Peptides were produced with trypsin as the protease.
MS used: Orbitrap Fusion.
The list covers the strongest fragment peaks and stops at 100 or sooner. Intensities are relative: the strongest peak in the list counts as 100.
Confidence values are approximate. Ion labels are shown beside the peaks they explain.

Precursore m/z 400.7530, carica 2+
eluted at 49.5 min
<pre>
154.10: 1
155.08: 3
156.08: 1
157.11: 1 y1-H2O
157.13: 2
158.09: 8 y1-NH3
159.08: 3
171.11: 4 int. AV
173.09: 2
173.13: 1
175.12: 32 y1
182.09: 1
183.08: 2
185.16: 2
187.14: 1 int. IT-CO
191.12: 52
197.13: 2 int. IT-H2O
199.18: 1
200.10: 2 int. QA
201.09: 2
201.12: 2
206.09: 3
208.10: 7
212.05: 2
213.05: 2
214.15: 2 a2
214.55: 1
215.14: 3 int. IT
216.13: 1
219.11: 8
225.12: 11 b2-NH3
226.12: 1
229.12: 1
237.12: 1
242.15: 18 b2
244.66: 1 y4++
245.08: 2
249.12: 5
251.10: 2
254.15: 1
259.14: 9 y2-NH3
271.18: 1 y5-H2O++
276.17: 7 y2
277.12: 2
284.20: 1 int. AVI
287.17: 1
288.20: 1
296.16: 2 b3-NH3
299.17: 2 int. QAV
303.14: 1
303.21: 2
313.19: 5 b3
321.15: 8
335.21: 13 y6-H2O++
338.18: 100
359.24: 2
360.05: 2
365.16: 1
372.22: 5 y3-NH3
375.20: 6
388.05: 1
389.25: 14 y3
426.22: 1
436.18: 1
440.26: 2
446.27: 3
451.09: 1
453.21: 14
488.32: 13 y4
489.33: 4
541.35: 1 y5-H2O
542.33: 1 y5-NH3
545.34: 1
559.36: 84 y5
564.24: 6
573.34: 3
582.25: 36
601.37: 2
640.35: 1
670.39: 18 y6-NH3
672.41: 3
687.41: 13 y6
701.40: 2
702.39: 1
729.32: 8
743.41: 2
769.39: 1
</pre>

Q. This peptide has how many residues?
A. 7 residues in total.

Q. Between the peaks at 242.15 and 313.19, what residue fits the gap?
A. The distance between the peaks is 71.04, which fits the residue mass of alanine (A), 71.04.

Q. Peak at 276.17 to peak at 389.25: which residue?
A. A residue mass of 113.08, that of leucine or isoleucine (L/I), matches the observed gap of 113.08.

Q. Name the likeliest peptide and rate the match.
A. LQAVITR
Reliability: 99%
Other possibilities: none close